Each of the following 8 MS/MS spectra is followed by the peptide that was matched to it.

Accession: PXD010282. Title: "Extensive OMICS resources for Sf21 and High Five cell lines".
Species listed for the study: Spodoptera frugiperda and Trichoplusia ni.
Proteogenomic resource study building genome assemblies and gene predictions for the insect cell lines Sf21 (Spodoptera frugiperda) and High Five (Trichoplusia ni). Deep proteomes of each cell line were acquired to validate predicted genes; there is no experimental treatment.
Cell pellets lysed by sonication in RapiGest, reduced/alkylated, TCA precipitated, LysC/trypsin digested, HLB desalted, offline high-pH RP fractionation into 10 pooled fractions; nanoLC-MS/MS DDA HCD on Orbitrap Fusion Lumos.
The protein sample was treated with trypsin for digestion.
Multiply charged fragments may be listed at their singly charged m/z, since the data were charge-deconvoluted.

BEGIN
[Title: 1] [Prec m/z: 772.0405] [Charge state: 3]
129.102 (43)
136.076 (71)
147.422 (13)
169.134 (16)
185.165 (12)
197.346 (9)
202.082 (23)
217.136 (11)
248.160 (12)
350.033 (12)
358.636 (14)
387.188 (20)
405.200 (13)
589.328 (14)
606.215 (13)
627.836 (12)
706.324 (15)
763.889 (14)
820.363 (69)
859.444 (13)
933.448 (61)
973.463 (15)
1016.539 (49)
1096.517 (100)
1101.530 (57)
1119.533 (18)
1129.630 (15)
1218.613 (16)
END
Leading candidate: AKPSNYLEESVYLNDSVEEK (0.90)
Peak identities: 1096.517 = y(9); 136.076 = Y immonium; 820.363 = y(7); 933.448 = y(8); 1101.530 = b(10)-H2O; 129.102 = y(1)-H2O; 202.082 = int. SN; 387.188 = y(3)-H2O; 1119.533 = b(10); 1218.613 = b(11); 706.324 = y(6); 405.200 = y(3)

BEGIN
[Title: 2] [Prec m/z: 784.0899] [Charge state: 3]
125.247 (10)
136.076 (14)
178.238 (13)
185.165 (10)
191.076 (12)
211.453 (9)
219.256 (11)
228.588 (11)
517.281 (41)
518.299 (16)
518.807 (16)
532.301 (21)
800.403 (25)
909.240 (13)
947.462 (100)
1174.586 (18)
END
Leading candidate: LRKPEPENVINIFGPEPWSK (0.90)
Peak identities: 947.462 = y(8); 517.281 = y(4); 800.403 = y(7); 532.301 = b(9) 2+; 1174.586 = y(10)

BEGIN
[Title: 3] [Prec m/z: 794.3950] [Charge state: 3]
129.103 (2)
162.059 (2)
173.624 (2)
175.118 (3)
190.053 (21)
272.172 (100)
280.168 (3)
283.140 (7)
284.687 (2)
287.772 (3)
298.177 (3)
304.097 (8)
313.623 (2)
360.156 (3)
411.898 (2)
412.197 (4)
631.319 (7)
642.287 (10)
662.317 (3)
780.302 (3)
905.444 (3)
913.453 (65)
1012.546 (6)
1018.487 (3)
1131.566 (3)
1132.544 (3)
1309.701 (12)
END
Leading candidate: [Acetyl]-M[Oxidation]NPWQQTKPTVVPANPFDPR (0.90)
Peak identities: 272.172 = y(2); 913.453 = y(8); 190.053 = b(1); 1309.701 = y(12); 642.287 = int. PANPFD; 304.097 = b(2); 631.319 = y(5); 283.140 = int. PAN; 412.197 = int. PWQ; 298.177 = int. PTV; 360.156 = int. PFD; 280.168 = int. PTV-H2O; 175.118 = y(1); 162.059 = a(1)

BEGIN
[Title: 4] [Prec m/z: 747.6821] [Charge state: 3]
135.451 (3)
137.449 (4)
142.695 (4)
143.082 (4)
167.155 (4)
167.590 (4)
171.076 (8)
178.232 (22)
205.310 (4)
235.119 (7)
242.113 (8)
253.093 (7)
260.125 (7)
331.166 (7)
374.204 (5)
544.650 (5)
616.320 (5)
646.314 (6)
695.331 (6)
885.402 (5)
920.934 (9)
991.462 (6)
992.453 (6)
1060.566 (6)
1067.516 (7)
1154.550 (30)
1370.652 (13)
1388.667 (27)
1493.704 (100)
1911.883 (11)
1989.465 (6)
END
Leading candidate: STAAAAGAHDPHSTSTTASC[Carbamidomethyl]LAR (0.90)
Peak identities: 1154.550 = y(11); 1388.667 = y(13); 1370.652 = y(13)-H2O; 242.113 = b(3)-H2O; 171.076 = b(2)-H2O; 331.166 = b(4); 260.125 = b(3); 1067.516 = y(10); 646.314 = y(12) 2+; 991.462 = y(20) 2+

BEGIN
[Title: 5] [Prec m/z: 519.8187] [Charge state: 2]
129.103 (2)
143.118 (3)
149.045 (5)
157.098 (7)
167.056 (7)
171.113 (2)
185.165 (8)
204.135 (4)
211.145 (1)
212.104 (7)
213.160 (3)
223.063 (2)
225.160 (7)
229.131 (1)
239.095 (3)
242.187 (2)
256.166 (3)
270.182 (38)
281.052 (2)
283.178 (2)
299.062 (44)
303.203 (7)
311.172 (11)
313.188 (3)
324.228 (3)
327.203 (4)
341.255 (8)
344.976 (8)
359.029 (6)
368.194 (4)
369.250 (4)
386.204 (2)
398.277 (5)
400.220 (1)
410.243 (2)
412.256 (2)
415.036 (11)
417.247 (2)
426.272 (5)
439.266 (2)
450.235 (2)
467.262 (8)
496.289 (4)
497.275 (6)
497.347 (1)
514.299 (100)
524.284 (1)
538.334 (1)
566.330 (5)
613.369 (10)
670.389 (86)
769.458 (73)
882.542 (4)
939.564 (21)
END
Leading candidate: VGIVGVPNVGK (0.99)
Peak identities: 514.299 = y(5); 670.389 = y(7); 769.458 = y(8); 270.182 = b(3); 939.564 = y(10); 311.172 = int. VPN; 613.369 = y(6); 185.165 = int. IV-CO; 341.255 = a(4); 157.098 = b(2); 212.104 = int. PN; 303.203 = y(3); 497.275 = y(5)-NH3; 426.272 = b(5); 398.277 = a(5); 368.194 = int. GVPN; 327.203 = int. GIVG; 882.542 = y(9); 204.135 = y(2); 369.250 = b(4); 213.160 = int. IV; 143.118 = int. GI-CO; 256.166 = int. VGV; 417.247 = y(4); 171.113 = int. GI; 129.103 = a(2); 242.187 = a(3); 410.243 = int. VPNV; 400.220 = y(4)-NH3

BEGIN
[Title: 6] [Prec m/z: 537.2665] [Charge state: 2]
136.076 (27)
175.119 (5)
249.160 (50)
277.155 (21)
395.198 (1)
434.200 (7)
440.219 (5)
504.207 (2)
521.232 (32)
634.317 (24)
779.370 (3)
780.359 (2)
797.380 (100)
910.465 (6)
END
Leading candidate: YIYLSGSDR (0.99)
Peak identities: 797.380 = y(7); 249.160 = a(2); 521.232 = y(5); 136.076 = Y immonium; 634.317 = y(6); 277.155 = b(2); 434.200 = y(4); 910.465 = y(8); 440.219 = b(3); 175.119 = y(1); 779.370 = y(7)-H2O; 780.359 = y(7)-NH3; 504.207 = y(5)-NH3

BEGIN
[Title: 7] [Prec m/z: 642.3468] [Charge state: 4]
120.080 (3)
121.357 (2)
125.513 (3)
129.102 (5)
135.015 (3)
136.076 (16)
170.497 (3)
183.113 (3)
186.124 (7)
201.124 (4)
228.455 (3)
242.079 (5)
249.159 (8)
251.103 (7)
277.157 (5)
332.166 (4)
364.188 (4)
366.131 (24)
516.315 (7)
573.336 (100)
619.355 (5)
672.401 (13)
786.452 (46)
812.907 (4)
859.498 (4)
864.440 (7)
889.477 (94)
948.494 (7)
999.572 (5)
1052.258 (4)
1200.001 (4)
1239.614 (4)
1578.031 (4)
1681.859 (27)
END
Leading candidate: KKPEPNVLSLMAGDSGGVNVGELVR (0.90)
Peak identities: 573.336 = y(5); 786.452 = y(7); 1681.859 = b(17); 672.401 = y(6); 516.315 = y(4); 129.102 = b(2) 2+; 619.355 = b(11) 2+; 999.572 = y(10); 812.907 = b(16) 2+; 332.166 = int. SLM; 201.124 = int. LS; 183.113 = int. LS-H2O

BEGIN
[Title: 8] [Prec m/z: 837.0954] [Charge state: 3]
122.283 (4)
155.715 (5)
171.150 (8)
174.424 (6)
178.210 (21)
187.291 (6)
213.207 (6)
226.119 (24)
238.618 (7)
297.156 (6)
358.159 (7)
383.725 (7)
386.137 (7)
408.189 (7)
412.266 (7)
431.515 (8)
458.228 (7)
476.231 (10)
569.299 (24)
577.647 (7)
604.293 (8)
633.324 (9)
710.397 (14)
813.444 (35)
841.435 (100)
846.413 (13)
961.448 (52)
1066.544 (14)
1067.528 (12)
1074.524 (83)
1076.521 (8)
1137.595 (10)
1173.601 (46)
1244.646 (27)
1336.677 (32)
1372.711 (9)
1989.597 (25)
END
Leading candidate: VVGRPSNMPQAQAVIDEIQEEAK (0.99)
Peak identities: 841.435 = b(8); 1074.524 = y(9); 961.448 = y(8); 1173.601 = y(10); 813.444 = a(8); 1336.677 = b(13); 1244.646 = y(11); 226.119 = int. PQ; 569.299 = b(11) 2+; 1066.544 = b(10); 710.397 = b(7); 846.413 = y(7); 1137.595 = b(11); 476.231 = y(4); 633.324 = b(12) 2+; 1372.711 = y(12); 171.150 = a(2); 604.293 = y(5); 358.159 = int. IDE; 458.228 = y(4)-H2O; 412.266 = b(4); 238.618 = y(4) 2+; 297.156 = int. PQA